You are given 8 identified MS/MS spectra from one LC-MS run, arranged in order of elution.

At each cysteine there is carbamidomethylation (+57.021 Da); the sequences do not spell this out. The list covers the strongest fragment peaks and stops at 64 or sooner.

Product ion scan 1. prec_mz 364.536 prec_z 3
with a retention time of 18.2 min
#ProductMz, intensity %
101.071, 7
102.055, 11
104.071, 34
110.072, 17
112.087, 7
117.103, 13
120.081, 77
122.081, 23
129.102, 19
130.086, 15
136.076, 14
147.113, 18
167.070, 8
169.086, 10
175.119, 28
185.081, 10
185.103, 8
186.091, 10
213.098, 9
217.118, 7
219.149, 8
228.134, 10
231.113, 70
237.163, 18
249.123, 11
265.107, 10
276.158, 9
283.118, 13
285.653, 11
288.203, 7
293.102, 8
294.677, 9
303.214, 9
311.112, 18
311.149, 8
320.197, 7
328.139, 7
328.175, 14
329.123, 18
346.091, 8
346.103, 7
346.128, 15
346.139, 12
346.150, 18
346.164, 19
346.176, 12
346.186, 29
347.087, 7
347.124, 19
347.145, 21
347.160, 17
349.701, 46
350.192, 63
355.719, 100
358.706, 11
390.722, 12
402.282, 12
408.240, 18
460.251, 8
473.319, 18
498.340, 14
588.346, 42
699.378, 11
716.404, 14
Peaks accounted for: 147.113 y1, 303.214 y2, 402.282 y3, 473.319 y4, 237.163 y4^2, 588.346 y5, 294.677 y5^2, 716.404 y6, 358.706 y6^2, 408.240 y7^2, 129.102 y1-H2O, 130.086 y1-NH3, 699.378 y6-NH3, 349.701 y6-H2O^2, 350.192 y6-NH3^2, 102.055 a1, 249.123 a2, 101.071 imm Q, 112.087 imm R-NH3, 120.081 imm F
Rank 1: EFVQDAVRK (high)

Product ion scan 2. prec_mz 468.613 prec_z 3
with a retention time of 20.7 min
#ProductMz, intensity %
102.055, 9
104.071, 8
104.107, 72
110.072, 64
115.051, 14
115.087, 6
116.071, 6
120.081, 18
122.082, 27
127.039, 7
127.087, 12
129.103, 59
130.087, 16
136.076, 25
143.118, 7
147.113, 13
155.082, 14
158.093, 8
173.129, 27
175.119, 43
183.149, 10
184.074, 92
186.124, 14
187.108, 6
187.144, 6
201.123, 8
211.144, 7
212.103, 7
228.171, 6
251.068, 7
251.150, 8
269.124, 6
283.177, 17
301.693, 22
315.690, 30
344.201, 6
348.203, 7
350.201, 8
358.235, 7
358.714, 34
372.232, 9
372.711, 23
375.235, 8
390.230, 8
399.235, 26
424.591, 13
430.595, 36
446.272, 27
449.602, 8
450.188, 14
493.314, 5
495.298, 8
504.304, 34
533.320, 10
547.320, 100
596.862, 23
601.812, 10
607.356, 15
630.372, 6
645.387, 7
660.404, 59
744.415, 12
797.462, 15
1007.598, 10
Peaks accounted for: 175.119 y1, 375.235 y3, 446.272 y4, 547.320 y5, 660.404 y6, 797.462 y7, 399.235 y7^2, 1007.598 y9, 504.304 y9^2, 596.862 y11^2, 645.387 y12^2, 430.595 y12^3, 449.602 y13^3, 115.051 b2, 212.103 b3, 269.124 b4, 607.356 b7, 744.415 b8, 372.711 b8^2, 158.093 y1-NH3, 390.230 y7-H2O^2, 495.298 y9-H2O^2, 127.087 GP-CO internal, 155.082 GP internal, 173.129 TV-CO internal, 183.149 PL-CO internal, 186.124 GK internal, 201.123 TV internal, 211.144 PL internal, 251.150 LH internal, 283.177 PGK internal, 348.203 PLH internal, 493.314 PGKPL internal, 630.372 PGKPLH internal, 110.072 imm H
Rank 1: GGPGKPLHLTATVR (high)

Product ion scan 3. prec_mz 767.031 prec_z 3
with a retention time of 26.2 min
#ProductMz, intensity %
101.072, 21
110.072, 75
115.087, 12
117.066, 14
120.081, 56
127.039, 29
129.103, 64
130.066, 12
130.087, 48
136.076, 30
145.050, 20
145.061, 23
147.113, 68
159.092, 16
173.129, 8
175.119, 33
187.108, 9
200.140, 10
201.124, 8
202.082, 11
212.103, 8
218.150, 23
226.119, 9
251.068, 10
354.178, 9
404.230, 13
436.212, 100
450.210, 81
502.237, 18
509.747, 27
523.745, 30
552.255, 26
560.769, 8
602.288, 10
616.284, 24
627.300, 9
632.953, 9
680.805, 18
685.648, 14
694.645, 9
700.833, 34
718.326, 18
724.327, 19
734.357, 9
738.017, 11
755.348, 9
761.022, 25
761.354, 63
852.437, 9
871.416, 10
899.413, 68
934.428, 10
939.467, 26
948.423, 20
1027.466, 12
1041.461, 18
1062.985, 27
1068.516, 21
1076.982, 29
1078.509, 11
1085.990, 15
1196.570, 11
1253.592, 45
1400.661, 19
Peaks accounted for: 147.113 y1, 218.150 y2, 404.230 y3, 852.437 y6, 939.467 y7, 1068.516 y8, 1196.570 y9, 1253.592 y10, 627.300 y10^2, 1400.661 y11, 700.833 y11^2, 738.017 y19^3, 145.061 b2, 202.082 b3, 502.237 b6, 899.413 b9, 450.210 b9^2, 523.745 b10^2, 552.255 b11^2, 616.284 b12^2, 680.805 b13^2, 724.327 b14^2, 948.423 b17^2, 1041.461 b18^2, 1076.982 b19^2, 129.103 y1-H2O, 130.087 y1-NH3, 200.140 y2-H2O, 201.124 y2-NH3, 117.066 a2, 871.416 a9, 761.022 parent-H2O^3, 761.354 parent-NH3^3, 101.072 imm Q, 110.072 imm H, 120.081 imm F, 136.076 imm Y, 159.092 imm W
Rank 1: SGGSGRPYHFGQESYREWAK (high)

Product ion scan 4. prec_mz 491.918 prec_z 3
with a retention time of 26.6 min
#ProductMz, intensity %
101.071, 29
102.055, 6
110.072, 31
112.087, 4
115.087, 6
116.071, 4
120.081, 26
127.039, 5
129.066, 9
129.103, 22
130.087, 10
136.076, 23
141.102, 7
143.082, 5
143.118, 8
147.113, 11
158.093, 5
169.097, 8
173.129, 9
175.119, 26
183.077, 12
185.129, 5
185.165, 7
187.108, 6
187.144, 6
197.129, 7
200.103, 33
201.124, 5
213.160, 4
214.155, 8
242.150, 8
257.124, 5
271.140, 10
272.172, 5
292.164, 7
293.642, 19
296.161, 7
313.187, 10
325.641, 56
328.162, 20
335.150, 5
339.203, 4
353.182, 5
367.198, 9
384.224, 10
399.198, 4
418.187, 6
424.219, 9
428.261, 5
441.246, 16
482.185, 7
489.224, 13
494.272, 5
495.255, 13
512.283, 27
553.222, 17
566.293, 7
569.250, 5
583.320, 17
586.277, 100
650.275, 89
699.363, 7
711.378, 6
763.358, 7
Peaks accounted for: 175.119 y1, 335.150 y2, 482.185 y3, 553.222 y4, 650.275 y5, 325.641 y5^2, 763.358 y6, 200.103 b2, 328.162 b3, 441.246 b4, 512.283 b5, 583.320 b6, 711.378 b7, 158.093 y1-NH3, 418.187 y3-CH4SO, 489.224 y4-CH4SO, 586.277 y5-CH4SO, 293.642 y5-CH4SO^2, 699.363 y6-CH4SO, 183.077 b2-NH3, 424.219 b4-NH3, 494.272 b5-H2O, 495.255 b5-NH3, 566.293 b6-NH3, 115.087 AA-CO internal, 141.102 PA-CO internal, 143.082 AA internal, 169.097 PA internal, 185.129 LA internal, 214.155 QL-CO internal, 242.150 QL internal, 257.124 QQ internal, 271.140 AAQ internal, 313.187 QLA internal, 339.203 QLP internal, 384.224 QLAA internal, 101.071 imm Q, 112.087 imm R-NH3
Rank 1: AQQLAAQLPAM[Oxidation]CR (high)

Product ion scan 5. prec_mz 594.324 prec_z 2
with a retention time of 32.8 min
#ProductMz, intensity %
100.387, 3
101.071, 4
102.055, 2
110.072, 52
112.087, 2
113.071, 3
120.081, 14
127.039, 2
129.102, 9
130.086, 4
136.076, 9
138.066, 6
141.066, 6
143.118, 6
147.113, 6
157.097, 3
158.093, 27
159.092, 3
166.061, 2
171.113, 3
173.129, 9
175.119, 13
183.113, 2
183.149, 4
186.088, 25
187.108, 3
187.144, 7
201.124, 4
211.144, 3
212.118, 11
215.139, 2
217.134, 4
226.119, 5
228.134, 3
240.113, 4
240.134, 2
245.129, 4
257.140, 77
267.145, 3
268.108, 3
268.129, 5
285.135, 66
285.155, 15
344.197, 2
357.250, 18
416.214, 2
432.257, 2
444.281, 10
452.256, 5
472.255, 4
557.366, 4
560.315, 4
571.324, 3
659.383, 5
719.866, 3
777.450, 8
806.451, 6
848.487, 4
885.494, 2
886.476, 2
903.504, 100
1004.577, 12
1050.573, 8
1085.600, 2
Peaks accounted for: 175.119 y1, 432.257 y4, 560.315 y5, 659.383 y6, 806.451 y7, 903.504 y8, 452.256 y8^2, 1050.573 y9, 285.135 b2, 158.093 y1-NH3, 885.494 y8-H2O, 886.476 y8-NH3, 257.140 a2, 143.118 VA-CO internal, 171.113 VA internal, 217.134 FP-CO internal, 228.134 VQ internal, 245.129 FP internal, 344.197 PFV internal, 472.255 PFVQ internal, 571.324 PFVQV internal, 101.071 imm Q, 110.072 imm H, 112.087 imm R-NH3, 120.081 imm F
Rank 1: HFPFVQVASR (high)

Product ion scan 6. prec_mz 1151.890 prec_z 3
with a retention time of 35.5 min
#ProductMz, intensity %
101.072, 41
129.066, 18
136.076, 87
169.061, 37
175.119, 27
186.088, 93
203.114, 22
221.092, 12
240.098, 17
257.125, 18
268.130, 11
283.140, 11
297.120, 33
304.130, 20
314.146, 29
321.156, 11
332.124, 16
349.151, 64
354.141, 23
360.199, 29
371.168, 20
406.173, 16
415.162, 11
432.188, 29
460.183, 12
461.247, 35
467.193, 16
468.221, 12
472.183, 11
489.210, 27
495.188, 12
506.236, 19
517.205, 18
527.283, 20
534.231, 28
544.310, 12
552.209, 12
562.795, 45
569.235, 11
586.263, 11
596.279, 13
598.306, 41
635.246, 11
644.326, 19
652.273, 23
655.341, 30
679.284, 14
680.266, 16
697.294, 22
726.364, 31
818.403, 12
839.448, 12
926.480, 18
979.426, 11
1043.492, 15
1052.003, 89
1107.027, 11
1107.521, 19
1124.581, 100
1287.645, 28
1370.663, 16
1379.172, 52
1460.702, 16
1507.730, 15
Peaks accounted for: 175.119 y1, 360.199 y3, 461.247 y4, 598.306 y5, 726.364 y6, 839.448 y7, 926.480 y8, 1124.581 y10, 562.795 y10^2, 1287.645 y11, 644.326 y11^2, 1507.730 y13, 818.403 y14^2, 1052.003 y19^2, 1379.172 y25^2, 1460.702 y26^2, 186.088 b2, 314.146 b3, 371.168 b4, 534.231 b5, 697.294 b6, 1043.492 y19-NH3^2, 1107.027 y20-H2O^2, 1107.521 y20-NH3^2, 1370.663 y25-NH3^2, 169.061 b2-NH3, 297.120 b3-NH3, 354.141 b4-NH3, 517.205 b5-NH3, 679.284 b6-H2O, 680.266 b6-NH3, 506.236 a5, 221.092 GY internal, 257.125 QQ internal, 283.140 QPG internal, 349.151 QGY internal, 468.221 PGQGQ internal, 527.283 PTSLQ internal, 596.279 PGQGQQ internal, 655.341 PTSLQQ internal, 101.072 imm Q, 136.076 imm Y
Rank 1: GQQGYYPTSLQQPGQGQQGYYPTSLQHTGQR (high)

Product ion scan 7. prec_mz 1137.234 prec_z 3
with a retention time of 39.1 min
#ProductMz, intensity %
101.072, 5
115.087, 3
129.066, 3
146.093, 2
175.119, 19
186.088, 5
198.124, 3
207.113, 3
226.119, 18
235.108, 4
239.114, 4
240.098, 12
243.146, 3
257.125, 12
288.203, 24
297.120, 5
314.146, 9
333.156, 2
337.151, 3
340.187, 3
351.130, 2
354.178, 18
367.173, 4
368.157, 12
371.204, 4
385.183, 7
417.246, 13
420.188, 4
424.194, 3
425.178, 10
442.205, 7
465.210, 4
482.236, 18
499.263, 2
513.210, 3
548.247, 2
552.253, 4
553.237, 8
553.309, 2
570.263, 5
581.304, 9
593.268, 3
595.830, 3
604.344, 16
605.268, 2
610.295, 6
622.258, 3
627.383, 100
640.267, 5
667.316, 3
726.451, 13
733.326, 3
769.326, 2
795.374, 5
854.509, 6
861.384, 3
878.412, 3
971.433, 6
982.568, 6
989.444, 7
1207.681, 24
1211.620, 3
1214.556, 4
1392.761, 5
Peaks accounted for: 175.119 y1, 288.203 y2, 417.246 y3, 627.383 y5, 726.451 y6, 854.509 y7, 982.568 y8, 1207.681 y10, 604.344 y10^2, 1392.761 y12, 257.125 b2, 385.183 b3, 442.205 b4, 570.263 b5, 861.384 b8, 989.444 b9, 1214.556 b11, 595.830 y10-NH3^2, 239.114 b2-H2O, 240.098 b2-NH3, 367.173 b3-H2O, 368.157 b3-NH3, 424.194 b4-H2O, 425.178 b4-NH3, 552.253 b5-H2O, 553.237 b5-NH3, 640.267 b6-NH3, 971.433 b9-H2O, 101.072 a1, 186.088 QG internal, 198.124 QP-CO internal, 207.113 SF-CO internal, 226.119 QP internal, 235.108 SF internal, 314.146 QQG internal, 333.156 FGQ internal, 340.187 PIE internal, 354.178 QPQ internal, 420.188 GQSF internal, 482.236 QPQQ internal, 581.304 PQQQV internal, 610.295 PQQQQ internal, 667.316 PQQQQG internal
Rank 1: QQQGQSFGQPQQQQGQSFGQPQQQVPIEIR (high)

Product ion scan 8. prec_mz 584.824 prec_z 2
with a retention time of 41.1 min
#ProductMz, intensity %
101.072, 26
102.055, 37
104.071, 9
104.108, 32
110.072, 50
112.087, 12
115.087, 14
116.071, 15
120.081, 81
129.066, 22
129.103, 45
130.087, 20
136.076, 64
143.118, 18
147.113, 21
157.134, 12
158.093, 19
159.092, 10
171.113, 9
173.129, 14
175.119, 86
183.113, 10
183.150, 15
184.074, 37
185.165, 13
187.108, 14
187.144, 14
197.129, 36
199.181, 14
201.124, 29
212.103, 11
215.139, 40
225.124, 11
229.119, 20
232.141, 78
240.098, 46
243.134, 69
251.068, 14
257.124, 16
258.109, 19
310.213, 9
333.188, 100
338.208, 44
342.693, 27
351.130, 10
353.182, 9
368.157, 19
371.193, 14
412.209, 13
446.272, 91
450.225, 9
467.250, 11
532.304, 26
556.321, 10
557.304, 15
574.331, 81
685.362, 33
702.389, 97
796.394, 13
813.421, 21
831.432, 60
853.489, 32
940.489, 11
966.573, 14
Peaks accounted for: 175.119 y1, 232.141 y2, 333.188 y3, 446.272 y4, 574.331 y5, 702.389 y6, 831.432 y7, 225.124 b2, 338.208 b3, 467.250 b4, 158.093 y1-NH3, 556.321 y5-H2O, 557.304 y5-NH3, 685.362 y6-NH3, 342.693 y6-H2O^2, 813.421 y7-H2O, 450.225 b4-NH3, 197.129 a2, 310.213 a3, 187.144 LT-CO internal, 215.139 LT internal, 240.098 EQ-H2O internal, 243.134 LE internal, 257.124 QQ internal, 258.109 EQ internal, 353.182 LEQ-H2O internal, 371.193 LEQ internal, 101.072 imm Q, 102.055 imm E, 112.087 imm R-NH3
Rank 1: [Gln->pyro-Glu]-QILEQQLTGR (high)

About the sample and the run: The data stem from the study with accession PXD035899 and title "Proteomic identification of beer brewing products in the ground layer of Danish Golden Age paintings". Palaeoproteomic analysis of the ground layer of canvas paintings from the Danish Golden Age, to identify the protein-based materials used. Samples from ten paintings were digested and measured by LC-MS/MS alongside laboratory blanks, and the data were also processed with a metabolomics workflow. The sample: material: painting ground layer (canvas). Proteins were cut into peptides with trypsin. Fragmentation: HCD; instrument: Q Exactive HF.